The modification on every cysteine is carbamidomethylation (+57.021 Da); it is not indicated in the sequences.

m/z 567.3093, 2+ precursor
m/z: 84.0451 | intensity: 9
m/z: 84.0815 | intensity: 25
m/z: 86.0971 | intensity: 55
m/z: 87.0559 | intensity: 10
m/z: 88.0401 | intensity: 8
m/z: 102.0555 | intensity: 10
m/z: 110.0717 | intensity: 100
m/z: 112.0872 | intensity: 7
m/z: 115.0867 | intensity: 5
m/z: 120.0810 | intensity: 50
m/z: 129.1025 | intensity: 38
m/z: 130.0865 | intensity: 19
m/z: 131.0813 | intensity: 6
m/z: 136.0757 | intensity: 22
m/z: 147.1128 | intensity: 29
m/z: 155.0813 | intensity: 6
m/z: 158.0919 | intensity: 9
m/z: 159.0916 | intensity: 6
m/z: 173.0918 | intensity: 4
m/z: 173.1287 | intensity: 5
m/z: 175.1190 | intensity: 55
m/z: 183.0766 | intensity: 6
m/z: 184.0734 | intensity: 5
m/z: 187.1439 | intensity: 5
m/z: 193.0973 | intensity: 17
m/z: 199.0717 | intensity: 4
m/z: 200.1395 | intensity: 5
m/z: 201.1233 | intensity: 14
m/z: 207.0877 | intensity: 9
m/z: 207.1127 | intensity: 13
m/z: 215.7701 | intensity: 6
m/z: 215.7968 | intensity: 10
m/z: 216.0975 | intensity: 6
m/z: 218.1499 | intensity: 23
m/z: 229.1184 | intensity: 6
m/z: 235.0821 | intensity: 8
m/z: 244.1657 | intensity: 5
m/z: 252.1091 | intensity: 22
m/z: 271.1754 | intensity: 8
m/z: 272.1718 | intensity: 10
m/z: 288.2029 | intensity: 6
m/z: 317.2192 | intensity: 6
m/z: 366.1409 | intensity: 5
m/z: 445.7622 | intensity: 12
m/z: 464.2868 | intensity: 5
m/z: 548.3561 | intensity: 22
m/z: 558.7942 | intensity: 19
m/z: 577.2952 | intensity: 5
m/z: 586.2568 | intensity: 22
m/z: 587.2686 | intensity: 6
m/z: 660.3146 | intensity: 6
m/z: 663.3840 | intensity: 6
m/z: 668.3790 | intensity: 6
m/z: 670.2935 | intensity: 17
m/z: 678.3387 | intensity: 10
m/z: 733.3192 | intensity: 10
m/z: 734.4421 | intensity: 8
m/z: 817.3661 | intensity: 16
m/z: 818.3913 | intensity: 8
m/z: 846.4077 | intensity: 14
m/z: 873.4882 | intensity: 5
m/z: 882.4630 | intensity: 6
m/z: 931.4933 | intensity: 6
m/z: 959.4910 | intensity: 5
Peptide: NERADFLLR, probability 0.99
Modifications: none; Chemical formula: C49H80N16O15; Bonds covered: 6 of 8; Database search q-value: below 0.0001
Fragment annotation: 175.1190 y1, 86.0971 L/I immonium, 120.0810 F immonium, 548.3561 y4, 586.2568 b5, 558.7942 parent-NH3++, 846.4077 b7, 445.7622 y7++, 733.3192 b6, 102.0555 E immonium, 87.0559 a1, 158.0919 y1-NH3, 84.0451 E-H2O immonium, 88.0401 D immonium, 271.1754 y2-NH3, 112.0872 R-NH3 immonium, 288.2029 y2, 216.0975 a2, 663.3840 y5, 931.4933 a8, 959.4910 b8, 873.4882 y7-NH3

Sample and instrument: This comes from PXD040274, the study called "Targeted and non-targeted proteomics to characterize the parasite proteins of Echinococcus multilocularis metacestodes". Organism: Echinococcus multilocularis. The sample: material: metacestode vesicle tissue; method: nanoLC C18, Q Exactive, data-dependent label-free. The protein sample was treated with trypsin for digestion. The technique used to fragment the peptides was HCD.